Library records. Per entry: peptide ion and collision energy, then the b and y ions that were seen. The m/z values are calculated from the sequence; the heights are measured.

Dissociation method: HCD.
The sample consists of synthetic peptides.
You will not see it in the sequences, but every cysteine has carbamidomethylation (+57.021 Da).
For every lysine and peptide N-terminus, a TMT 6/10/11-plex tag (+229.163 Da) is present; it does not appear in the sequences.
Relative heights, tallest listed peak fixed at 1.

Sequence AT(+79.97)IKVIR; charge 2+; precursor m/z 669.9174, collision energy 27
175.119 -- 0.900 <y1>
288.203 -- 0.370 <y2>
301.207 -- 0.230 <b1>
387.271 -- 0.350 <y3>
429.310 -- 0.140 <y5^2+>
482.221 -- 0.700 <b2>
519.817 -- 0.070 <y6^2+>
526.320 -- 0.030 <b5^2+>
582.862 -- 0.090 <b6^2+>
595.305 -- 0.100 <b3>
744.529 -- 0.400 <y4>
857.613 -- 1.000 <y5>
952.563 -- 0.120 <b4>
1051.632 -- 0.100 <b5>
1164.716 -- 0.230 <b6>

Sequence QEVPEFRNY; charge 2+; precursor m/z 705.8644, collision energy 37
182.081 -- 0.030 <y1>
296.124 -- 0.060 <y2>
358.229 -- 0.300 <b1>
452.225 -- 0.040 <y3>
487.271 -- 0.990 <b2>
558.306 -- 0.230 <b7^2+>
586.340 -- 1.000 <b3>
599.294 -- 0.670 <y4>
615.327 -- 0.080 <b8^2+>
683.393 -- 0.060 <b4>
728.336 -- 0.030 <y5>
812.435 -- 0.620 <b5>
825.389 -- 0.410 <y6>
924.457 -- 0.340 <y7>
959.504 -- 0.120 <b6>
1053.500 -- 0.210 <y8>

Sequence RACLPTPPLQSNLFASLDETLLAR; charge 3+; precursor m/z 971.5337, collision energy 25
175.119 -- 0.050 <y1>
246.156 -- 0.050 <y2>
359.240 -- 0.040 <y3>
365.715 -- 0.020 <b4^2+>
414.242 -- 0.020 <b5^2+>
464.765 -- 0.100 <b6^2+>
472.324 -- 0.030 <y4>
513.292 -- 0.040 <b7^2+>
561.818 -- 0.040 <b8^2+>
573.372 -- 0.060 <y5>
617.339 -- 0.020 <b3>
618.360 -- 0.170 <b9^2+>
674.877 -- 0.010 <y12^2+>
682.390 -- 0.340 <b10^2+>
702.414 -- 0.130 <y6>
725.906 -- 0.170 <b11^2+>
730.423 -- 0.080 <b4>
775.415 -- 0.010 <y14^2+>
782.927 -- 0.410 <b12^2+>
817.441 -- 0.170 <y7>
839.469 -- 1.000 <b13^2+>
913.003 -- 0.680 <b14^2+>
928.524 -- 0.360 <b6>
930.525 -- 0.130 <y8>
944.512 -- 0.020 <y17^2+>
948.522 -- 0.530 <b15^2+>
992.038 -- 0.190 <b16^2+>
993.039 -- 0.720 <y18^2+>
1017.557 -- 0.390 <y9>
1048.580 -- 0.130 <b17^2+>
1088.595 -- 0.470 <y10>
1092.089 -- 0.070 <y20^2+>
1106.093 -- 0.190 <b18^2+>
1148.631 -- 0.030 <y21^2+>
1170.615 -- 0.080 <b19^2+>
1221.138 -- 0.040 <b20^2+>
1235.663 -- 0.630 <y11>
1277.680 -- 0.070 <b21^2+>
1334.223 -- 0.070 <b22^2+>
1348.747 -- 0.100 <y12>
1363.772 -- 0.050 <b10>
1369.741 -- 0.070 <b23^2+>
1450.804 -- 0.020 <b11>
1462.790 -- 0.070 <y13>
1549.822 -- 0.120 <y14>
1564.847 -- 0.020 <b12>
1677.881 -- 0.050 <y15>